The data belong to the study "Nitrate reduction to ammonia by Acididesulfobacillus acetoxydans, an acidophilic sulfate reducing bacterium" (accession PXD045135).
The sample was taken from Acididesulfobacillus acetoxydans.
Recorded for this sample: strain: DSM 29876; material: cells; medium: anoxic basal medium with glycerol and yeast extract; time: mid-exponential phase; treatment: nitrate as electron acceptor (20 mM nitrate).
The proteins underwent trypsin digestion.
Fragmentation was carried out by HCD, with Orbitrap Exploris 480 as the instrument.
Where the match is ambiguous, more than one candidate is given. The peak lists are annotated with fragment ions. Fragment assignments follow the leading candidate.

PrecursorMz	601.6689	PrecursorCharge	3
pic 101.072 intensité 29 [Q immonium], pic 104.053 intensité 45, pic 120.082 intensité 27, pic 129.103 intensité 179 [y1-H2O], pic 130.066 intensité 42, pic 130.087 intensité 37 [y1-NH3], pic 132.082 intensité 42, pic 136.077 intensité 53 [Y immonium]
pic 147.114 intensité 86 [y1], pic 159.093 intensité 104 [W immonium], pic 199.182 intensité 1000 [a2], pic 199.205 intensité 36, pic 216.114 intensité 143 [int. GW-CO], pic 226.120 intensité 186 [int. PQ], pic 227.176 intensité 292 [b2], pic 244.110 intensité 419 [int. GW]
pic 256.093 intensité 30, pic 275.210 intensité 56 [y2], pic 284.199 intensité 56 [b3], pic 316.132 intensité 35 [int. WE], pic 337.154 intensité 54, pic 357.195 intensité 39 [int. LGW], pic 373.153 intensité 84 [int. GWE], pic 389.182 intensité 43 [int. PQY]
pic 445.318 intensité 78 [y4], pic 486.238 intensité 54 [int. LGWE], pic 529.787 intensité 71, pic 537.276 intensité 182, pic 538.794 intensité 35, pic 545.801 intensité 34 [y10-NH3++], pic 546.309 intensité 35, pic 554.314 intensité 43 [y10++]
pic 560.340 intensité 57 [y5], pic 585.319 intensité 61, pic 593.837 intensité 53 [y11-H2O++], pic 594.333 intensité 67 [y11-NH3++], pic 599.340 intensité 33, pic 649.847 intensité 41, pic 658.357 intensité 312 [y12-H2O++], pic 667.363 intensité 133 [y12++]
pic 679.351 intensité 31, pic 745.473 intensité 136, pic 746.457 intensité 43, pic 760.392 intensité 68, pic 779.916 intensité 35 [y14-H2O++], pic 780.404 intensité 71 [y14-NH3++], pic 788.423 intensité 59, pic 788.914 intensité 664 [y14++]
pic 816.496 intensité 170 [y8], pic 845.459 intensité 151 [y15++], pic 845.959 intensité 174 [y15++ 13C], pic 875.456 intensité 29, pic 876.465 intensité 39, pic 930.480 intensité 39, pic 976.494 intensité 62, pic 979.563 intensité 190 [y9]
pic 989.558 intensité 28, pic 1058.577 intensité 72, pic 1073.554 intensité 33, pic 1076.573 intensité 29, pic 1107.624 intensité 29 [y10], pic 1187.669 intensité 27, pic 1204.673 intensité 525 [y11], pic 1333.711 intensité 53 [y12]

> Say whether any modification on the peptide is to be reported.
No, none to report.

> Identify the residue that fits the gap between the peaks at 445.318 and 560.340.
The spacing of 115.022 matches aspartate (D), whose residue mass is 115.027.

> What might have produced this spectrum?
LLGWEPQYAGKDGLKK (high, 99%)